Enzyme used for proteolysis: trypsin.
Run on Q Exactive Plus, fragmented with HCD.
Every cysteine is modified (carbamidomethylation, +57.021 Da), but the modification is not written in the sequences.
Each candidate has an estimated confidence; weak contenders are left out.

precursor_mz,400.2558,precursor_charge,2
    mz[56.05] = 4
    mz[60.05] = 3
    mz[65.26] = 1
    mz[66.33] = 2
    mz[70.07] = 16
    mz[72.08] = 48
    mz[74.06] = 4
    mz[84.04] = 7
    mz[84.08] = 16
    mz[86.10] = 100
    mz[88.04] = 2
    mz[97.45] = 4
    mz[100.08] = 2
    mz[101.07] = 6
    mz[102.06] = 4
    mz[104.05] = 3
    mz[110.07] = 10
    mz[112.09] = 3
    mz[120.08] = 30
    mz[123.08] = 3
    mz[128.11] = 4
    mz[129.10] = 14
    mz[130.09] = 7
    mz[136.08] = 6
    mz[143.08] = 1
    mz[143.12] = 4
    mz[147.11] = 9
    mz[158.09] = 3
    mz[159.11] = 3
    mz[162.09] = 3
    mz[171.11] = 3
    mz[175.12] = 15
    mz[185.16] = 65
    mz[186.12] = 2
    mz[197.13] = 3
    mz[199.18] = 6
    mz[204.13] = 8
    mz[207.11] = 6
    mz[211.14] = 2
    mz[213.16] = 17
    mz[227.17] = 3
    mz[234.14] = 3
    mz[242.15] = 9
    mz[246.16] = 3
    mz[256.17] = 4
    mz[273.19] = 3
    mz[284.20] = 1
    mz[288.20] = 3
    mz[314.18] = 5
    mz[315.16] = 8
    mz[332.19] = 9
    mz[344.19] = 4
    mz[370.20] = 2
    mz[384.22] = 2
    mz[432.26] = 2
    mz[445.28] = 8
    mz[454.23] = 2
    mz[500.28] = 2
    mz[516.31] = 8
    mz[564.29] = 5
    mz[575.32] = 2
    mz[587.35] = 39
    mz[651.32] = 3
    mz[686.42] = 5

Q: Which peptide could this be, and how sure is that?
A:
* LVAALQGK	0.99

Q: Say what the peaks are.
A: 147.11 [y_1]; 204.13 [y_2]; 332.19 [y_3]; 445.28 [y_4]; 516.31 [y_5]; 587.35 [y_6]; 686.42 [y_7]; 213.16 [b_2]; 284.20 [b_3]; 129.10 [y_1-H2O]; 130.09 [y_1-NH3]; 186.12 [y_2-H2O]; 314.18 [y_3-H2O]; 315.16 [y_3-NH3]; 185.16 [a_2]; 143.08 [internal-AA]; 143.12 [internal-VA-CO]; 171.11 [internal-VA]; 242.15 [internal-LQ]; 256.17 [internal-AAL]; 384.22 [internal-AALQ]; 72.08 [imm V]; 84.04 [imm Q-NH3]; 84.08 [imm K-NH3]; 86.10 [imm L/I]; 101.07 [imm Q]

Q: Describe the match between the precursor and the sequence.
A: Using the theoretical m/z of 400.2554, one obtains an error of +0.9 ppm.

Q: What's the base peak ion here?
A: m/z 86.10 is labelled imm L/I, which refers to the immonium ion of leucine or isoleucine.